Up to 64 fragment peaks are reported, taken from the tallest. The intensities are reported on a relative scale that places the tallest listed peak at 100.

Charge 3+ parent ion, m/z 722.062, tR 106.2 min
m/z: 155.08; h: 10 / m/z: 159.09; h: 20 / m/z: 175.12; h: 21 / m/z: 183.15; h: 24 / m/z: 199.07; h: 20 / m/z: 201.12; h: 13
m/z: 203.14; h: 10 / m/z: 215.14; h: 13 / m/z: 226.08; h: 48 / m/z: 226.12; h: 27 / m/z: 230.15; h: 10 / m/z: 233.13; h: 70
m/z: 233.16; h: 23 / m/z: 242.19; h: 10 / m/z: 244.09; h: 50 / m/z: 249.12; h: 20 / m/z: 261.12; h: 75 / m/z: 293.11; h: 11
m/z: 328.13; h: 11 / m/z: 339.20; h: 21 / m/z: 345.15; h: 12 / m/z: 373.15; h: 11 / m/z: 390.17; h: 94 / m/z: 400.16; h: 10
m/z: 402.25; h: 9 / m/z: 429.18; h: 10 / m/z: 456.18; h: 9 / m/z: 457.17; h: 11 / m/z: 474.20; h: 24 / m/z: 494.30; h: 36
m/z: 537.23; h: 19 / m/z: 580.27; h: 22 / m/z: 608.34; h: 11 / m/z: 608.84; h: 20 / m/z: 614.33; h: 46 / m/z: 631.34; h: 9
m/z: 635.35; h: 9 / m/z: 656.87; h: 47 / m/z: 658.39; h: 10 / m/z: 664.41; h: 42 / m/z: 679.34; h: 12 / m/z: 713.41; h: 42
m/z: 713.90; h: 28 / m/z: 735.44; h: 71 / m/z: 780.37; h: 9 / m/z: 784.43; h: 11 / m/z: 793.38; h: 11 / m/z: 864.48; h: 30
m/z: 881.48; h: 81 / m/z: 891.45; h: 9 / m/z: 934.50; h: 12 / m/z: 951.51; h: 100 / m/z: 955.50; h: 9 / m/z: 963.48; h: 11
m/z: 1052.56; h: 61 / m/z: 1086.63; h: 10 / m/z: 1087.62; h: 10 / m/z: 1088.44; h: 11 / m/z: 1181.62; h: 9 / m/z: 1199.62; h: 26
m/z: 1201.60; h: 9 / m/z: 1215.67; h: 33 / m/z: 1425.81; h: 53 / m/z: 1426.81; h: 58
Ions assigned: {"203.14": "y2 +IA", "230.15": "b2 +TK", "635.35": "b5 +YNK", "1086.63": "b9", "1215.67": "b10 +E", "608.34": "b10^2", "656.87": "b11^2 +P", "1425.81": "b12 +I", "713.41": "b12^2", "1426.81": "b12 M+1"}
Sequences that fit:
1. TKYNKPQILEPIPYEFIA [0.90]
Chemical formula: C104H158N22O28
Cleavages seen: 7 of 17
Species: Mytilus edulis
Precursor neutral mass: 2163.164 Da
Order not fixed by the main ion series: T1-K2, Y3-K5, P6-L9, P13-F16, I17-A18

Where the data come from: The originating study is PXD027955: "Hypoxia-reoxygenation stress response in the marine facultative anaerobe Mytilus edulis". Derived from Mytilus edulis. Sample conditions: material: digestive gland mitochondria; extract: phosphoprotein enrichment; treatment: hypoxia-reoxygenation (10 min anoxia, 15 min reoxygenation). enzyme=trypsin. What were the spectra measured on? Q Exactive.